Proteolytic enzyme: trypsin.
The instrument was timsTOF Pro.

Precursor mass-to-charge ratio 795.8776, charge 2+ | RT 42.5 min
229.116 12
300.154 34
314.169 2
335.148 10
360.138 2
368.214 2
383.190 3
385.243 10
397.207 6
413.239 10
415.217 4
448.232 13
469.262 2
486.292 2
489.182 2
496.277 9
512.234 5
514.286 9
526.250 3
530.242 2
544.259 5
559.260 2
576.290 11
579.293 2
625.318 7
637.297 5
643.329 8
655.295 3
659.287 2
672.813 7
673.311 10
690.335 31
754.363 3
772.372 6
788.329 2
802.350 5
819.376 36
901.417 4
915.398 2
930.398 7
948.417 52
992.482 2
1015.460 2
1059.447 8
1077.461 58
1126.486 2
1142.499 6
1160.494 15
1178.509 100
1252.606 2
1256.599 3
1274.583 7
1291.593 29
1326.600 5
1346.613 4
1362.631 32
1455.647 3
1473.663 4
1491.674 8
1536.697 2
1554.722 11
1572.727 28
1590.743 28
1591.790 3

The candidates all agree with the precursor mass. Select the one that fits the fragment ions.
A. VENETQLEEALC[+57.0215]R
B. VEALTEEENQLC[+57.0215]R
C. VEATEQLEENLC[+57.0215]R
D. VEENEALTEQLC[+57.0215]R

B = VEALTEEENQLC[+57.0215]R. Matched b and y ions stand at 6 for A, 20 for B, 9 for C and 8 for D.

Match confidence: 0.99
Peaks accounted for:
y2: 335.148
y3: 448.232
y4: 576.290
y5: 690.335
y6: 819.376
y7: 948.417
y8: 1077.461
y9: 1178.509
y10: 1291.593
y11: 1362.631
y12: 1491.674
b2: 229.116
b3: 300.154
b4: 413.239
b5: 514.286
b6: 643.329
b7: 772.372
b8: 901.417
b9: 1015.460
b11: 1256.599
y4-NH3: 559.260
y5-NH3: 673.311
y6-NH3: 802.350
y8-H2O: 1059.447
y9-H2O: 1160.494
y10-H2O^2+: 637.297
y11-H2O^2+: 672.813
y12-H2O: 1473.663
b5-H2O: 496.277
b6-H2O: 625.318
b7-H2O: 754.363
b10-NH3: 1126.486
a4: 385.243
a5: 486.292
precursor: 1590.743
internal EAL: 314.169
internal TEE: 360.138
internal EALT: 415.217
internal TEEE: 489.182